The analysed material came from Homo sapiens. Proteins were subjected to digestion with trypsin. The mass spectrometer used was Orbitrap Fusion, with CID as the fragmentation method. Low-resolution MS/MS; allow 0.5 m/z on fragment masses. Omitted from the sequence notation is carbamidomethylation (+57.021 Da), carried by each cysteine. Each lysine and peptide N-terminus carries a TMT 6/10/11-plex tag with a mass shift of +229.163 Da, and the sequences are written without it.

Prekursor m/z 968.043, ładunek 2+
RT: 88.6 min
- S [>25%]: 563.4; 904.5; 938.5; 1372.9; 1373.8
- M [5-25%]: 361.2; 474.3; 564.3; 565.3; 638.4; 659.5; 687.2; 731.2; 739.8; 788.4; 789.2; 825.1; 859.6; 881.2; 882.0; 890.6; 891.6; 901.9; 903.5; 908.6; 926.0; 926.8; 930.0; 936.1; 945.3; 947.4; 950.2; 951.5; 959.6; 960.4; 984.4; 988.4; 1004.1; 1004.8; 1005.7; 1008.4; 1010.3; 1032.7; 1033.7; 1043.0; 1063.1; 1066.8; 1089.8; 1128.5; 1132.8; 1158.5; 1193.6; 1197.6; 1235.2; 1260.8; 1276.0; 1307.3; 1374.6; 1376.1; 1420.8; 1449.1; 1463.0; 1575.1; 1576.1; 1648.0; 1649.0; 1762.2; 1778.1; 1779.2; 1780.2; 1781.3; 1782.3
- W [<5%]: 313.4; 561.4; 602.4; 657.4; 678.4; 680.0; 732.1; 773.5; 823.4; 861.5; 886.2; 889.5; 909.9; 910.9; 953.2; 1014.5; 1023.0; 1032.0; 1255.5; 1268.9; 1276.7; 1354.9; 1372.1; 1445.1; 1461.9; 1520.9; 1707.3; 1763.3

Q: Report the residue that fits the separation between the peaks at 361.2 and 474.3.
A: Gap of 113.1 observed, consistent with residue mass 113.1 for leucine or isoleucine (L/I).

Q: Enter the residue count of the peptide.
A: 12 amino acid residues.

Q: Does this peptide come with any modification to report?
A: None to report.

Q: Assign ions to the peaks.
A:
563.4 y4
678.4 y5
903.5 y7
1260.8 y8
1461.9 y10
1575.1 y11
361.2 b1
474.3 b2
561.4 b3
1032.7 b5
1372.9 b8
1648.0 b10
881.2 b11++
657.4 b4-H2O
1354.9 b8-H2O
1004.8 a5
788.4 y11++ or y6-H2O
564.3 y4 isotope
1649.0 b10 isotope

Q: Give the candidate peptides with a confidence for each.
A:
1. MLSNKPQDFQIR (prob. 99%)

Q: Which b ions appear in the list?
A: b1, b2, b3, b5, b8, b10 and b11.

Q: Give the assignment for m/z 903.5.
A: Peak at m/z 903.5, assigned y7: the last 7 residues (PQDFQIR), charge 1+.

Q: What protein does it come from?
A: Myoferlin (MYOF, Q9NZM1), residues 191 to 202.

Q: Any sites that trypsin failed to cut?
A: Zero.